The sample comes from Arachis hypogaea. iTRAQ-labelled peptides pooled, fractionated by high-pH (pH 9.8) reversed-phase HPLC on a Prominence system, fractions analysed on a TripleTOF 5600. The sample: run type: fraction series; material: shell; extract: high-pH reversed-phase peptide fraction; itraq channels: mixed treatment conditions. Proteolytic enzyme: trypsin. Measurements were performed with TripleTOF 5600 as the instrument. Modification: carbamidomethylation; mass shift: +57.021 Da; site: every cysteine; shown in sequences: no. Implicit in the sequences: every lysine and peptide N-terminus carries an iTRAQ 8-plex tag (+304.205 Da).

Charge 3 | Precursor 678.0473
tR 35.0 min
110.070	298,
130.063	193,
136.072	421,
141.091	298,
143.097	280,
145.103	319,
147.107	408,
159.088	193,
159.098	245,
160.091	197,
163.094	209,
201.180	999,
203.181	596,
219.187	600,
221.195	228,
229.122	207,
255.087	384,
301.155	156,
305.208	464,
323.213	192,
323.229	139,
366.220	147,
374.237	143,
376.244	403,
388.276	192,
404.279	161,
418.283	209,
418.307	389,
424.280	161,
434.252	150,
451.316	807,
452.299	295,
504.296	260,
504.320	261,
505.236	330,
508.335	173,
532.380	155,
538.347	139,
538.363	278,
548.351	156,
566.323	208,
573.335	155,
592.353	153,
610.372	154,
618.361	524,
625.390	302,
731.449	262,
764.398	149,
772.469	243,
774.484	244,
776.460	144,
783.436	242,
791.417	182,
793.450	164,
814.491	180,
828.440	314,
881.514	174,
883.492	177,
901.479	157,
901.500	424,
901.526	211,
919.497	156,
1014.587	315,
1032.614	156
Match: AQNLTSLVEFSSK [high, 90%]
Modified residues: only the fixed ones; Chemical formula: C76[13C]14H150N22[15N]2O28; Theoretical neutral mass: 2031.1462 Da; Bond coverage: 10 of 12; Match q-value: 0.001; Protein match: Protein THYLAKOID FORMATION1 (Ahy_A08g039721, A0A445BXC6); Organism: Arachis hypogaea; Neutral mass: 2031.120 Da; Residues whose order the peaks leave open: T5-L7
Annotation:
b1	376.244
y1	451.316
b2	504.320
y2	538.347
b3	618.361
y3	625.390
b4	731.449
y4	772.469
b5-H2O	814.491
y5-H2O	883.492
y5	901.500
b6-H2O	901.526
b7-H2O	1014.587
b7	1032.614